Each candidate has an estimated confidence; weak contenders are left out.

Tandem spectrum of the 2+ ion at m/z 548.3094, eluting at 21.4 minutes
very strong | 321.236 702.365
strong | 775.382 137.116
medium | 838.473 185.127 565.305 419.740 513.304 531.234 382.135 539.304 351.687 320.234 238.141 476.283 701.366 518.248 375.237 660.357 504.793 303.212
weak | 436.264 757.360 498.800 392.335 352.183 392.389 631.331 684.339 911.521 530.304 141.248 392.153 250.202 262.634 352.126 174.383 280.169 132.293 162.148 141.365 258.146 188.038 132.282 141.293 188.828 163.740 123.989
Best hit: SGLK(+8)HEDK(+8)R(+10)
ID confidence: 0.99
Alternatives: nothing close
Formula: C26[13C]18H76N8[15N]8O15
Monoisotopic mass: 1094.6043 Da
Intensity explained: 70%
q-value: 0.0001
Protein: SERPINE1 mRNA-binding protein 1 (SERBP1, Q8NC51)
Location: 208-216
Protein's organism: Homo sapiens
Precursor neutral mass: 1094.604 Da
Order not fixed by the main ion series: none
Explained peaks: y1 (185.127) | internal LK(+8) (250.202) | b3 (258.146) | y2 (321.236) | y5++ (351.687) | internal HED (382.135) | y6++ (419.740) | y3 (436.264) | y7++ (476.283) | y8++ (504.793) | b5-H2O (513.304) | internal K(+8)HED (518.248) | prec-H2O++ (539.304) | y4 (565.305) | b6 (660.357) | y5 (702.365) | b7 (775.382) | y6 (838.473)

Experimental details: Digestion enzyme: trypsin. Precursors were fragmented using HCD; instrument: Orbitrap Fusion.